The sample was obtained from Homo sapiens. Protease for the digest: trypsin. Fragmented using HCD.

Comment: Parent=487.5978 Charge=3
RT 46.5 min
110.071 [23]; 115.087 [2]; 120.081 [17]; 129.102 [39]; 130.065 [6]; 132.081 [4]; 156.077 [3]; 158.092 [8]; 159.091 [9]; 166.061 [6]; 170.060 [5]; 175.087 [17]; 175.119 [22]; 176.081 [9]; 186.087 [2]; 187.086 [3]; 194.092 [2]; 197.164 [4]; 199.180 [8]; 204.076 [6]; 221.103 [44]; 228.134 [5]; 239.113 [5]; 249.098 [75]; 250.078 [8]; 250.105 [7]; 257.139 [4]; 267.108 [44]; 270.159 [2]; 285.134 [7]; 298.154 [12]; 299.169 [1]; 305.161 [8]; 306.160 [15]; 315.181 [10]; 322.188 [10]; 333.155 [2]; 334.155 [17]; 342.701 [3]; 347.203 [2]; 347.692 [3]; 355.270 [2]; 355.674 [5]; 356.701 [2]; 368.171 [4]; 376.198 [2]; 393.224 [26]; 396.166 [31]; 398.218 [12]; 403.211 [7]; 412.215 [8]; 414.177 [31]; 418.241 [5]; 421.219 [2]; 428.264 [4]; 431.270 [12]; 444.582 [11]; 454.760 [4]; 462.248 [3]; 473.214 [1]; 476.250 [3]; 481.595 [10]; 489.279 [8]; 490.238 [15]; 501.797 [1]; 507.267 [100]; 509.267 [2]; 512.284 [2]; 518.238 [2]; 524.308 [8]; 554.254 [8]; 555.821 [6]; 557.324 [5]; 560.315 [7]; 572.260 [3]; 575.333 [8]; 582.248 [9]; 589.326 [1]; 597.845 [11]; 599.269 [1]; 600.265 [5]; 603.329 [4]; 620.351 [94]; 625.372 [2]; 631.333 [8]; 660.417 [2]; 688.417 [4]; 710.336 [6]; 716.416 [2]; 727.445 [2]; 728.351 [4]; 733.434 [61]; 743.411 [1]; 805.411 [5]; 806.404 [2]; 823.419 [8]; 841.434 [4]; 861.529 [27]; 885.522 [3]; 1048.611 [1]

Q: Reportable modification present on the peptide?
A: No, none.

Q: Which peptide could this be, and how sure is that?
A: EHFWKIINAFR - 99%

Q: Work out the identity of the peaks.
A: {"110.071": "H immonium", "120.081": "F immonium", "158.092": "y1-NH3", "159.091": "W immonium", "175.119": "y1", "186.087": "NA internal", "228.134": "IN internal", "239.113": "a2", "249.098": "b2-H2O", "257.139": "HF-CO internal", "267.108": "b2", "285.134": "HF internal", "299.169": "INA internal", "305.161": "y2-NH3", "306.160": "FW-CO internal", "315.181": "WK internal", "322.188": "y2", "333.155": "NAF internal", "334.155": "FW internal", "355.270": "KII internal", "355.674": "b5-H2O++", "376.198": "y3-NH3", "393.224": "y3", "396.166": "b3-H2O", "412.215": "b6-H2O++", "414.177": "b3", "421.219": "b6++", "428.264": "WKI internal", "431.270": "y7++", "444.582": "y10+++", "462.248": "FWK internal", "481.595": "precursor-H2O+++", "490.238": "y4-NH3", "507.267": "y4", "524.308": "y8++", "575.333": "FWKI internal", "582.248": "b4-H2O", "589.326": "y9-NH3++", "597.845": "y9++", "603.329": "y5-NH3", "620.351": "y5", "710.336": "b5-H2O", "716.416": "y6-NH3", "728.351": "b5", "733.434": "y6", "823.419": "b6-H2O", "841.434": "b6", "861.529": "y7"}